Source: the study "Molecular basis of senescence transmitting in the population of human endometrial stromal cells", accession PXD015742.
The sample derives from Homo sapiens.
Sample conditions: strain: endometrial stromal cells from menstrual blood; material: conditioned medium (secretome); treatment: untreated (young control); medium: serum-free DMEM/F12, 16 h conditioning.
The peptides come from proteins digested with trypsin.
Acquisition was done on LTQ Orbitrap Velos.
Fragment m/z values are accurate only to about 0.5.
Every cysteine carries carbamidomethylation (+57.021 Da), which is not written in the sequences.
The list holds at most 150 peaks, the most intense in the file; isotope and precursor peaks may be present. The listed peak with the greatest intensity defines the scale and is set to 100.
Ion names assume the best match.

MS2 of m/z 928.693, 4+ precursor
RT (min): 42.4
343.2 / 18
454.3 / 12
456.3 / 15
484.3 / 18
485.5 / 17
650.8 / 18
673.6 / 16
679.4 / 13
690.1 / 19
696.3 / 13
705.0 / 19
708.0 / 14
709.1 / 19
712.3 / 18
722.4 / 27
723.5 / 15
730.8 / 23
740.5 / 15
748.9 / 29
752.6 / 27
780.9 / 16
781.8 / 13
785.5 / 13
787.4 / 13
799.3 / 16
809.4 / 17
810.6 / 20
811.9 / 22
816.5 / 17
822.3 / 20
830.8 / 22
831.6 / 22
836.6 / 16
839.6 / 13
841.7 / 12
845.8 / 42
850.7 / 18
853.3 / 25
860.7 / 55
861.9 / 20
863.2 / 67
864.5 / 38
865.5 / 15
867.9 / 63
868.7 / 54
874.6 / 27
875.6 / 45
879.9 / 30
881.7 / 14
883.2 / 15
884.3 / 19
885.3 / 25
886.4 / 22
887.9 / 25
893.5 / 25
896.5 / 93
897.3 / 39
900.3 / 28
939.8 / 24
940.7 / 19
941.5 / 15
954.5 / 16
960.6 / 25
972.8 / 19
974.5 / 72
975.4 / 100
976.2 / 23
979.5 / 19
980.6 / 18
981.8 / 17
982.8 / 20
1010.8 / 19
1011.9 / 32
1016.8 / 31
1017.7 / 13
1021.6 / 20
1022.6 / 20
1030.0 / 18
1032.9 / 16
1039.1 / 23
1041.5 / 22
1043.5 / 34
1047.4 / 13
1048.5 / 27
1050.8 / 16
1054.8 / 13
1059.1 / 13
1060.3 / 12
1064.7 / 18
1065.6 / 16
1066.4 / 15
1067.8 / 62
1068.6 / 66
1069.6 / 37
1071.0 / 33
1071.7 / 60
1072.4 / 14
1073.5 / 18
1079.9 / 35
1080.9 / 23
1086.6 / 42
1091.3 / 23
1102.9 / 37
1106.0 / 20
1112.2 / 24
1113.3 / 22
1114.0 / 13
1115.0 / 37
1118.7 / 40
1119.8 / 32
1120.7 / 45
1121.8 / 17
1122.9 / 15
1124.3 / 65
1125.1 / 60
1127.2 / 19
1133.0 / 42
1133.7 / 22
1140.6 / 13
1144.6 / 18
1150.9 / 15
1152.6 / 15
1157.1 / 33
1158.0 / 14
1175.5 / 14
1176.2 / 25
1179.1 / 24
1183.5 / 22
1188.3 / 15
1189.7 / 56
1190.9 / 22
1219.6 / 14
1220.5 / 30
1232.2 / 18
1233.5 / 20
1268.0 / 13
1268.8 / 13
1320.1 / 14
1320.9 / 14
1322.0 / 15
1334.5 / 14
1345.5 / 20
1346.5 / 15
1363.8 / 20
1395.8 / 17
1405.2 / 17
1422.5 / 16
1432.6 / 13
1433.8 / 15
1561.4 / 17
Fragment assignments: 343.2 -> y3, 456.3 -> y4, 722.4 -> y6, 1021.6 -> y9, 1120.7 -> y10, 1219.6 -> y11, 1320.9 -> y12, 1433.8 -> y13, 860.7 -> y16++, 896.5 -> y17++, 939.8 -> y18++, 975.4 -> y19++, 1039.1 -> y20++, 1067.8 -> y21++, 1175.5 -> y23++, 1232.2 -> y24++, 1016.8 -> y29+++, 1071.0 -> y30+++, 1133.0 -> y32+++, 1091.3 -> b9, 1043.5 -> b30+++, 1432.6 -> b13-H2O, 723.5 -> y6 isotope, 1121.8 -> y10 isotope
Best match: EDAGEYECHASNSQGQASASAKITVVDALHEIPVK (confident, 99%)
Elemental formula: C156H247N45O58S
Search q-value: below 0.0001
Source protein: Insulin-like growth factor-binding protein 7 (IGFBP7, Q16270)
Residues: 241-275
Observed mass: 3710.743 Da
Stretches of unproven order: E1-A3, G4-E5, E7-H9, A10-S11, S13-Q14, S20-K22, D27-L29, P33-K35